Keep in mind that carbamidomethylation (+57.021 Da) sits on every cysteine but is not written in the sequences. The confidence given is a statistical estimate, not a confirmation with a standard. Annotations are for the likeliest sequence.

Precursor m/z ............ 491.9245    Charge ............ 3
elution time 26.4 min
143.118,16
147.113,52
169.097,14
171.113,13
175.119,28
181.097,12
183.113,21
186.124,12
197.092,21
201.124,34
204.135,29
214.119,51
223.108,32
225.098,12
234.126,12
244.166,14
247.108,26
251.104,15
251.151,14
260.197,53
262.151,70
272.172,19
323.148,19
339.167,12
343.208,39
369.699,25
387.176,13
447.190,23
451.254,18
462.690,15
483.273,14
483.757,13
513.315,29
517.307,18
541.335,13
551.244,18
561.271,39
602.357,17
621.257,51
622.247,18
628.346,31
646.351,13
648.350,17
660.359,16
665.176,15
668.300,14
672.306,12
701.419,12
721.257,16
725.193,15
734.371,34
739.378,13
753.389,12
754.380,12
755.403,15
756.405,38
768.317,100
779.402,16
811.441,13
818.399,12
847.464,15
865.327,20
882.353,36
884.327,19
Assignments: 147.113 y1 +K, 260.197 y2 +I, 244.166 y4^2 +NI, 602.357 y5 +D, 701.419 y6 +V, 323.148 b5^2, 387.176 b6^2 +Q, 551.244 b9^2 +VDN
Candidate peptides:
1. NHHQQQVDNIIK (90%)
Modifications: none | Molecular formula: C62H100N22O20 | Precursor mass error: +2.2 ppm | Cleavages seen: 7 of 11 | Protein match: Golgin A4 (GOLGA4, A0A3Q1N365) | Protein's organism: Bos taurus | Precursor neutral mass: 1472.752 Da

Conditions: The sample was obtained from Bos taurus. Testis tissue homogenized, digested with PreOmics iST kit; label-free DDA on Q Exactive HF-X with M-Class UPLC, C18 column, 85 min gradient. Conditions of this sample: material: testes parenchyma. enzyme=trypsin. Spectra were acquired by HCD fragmentation.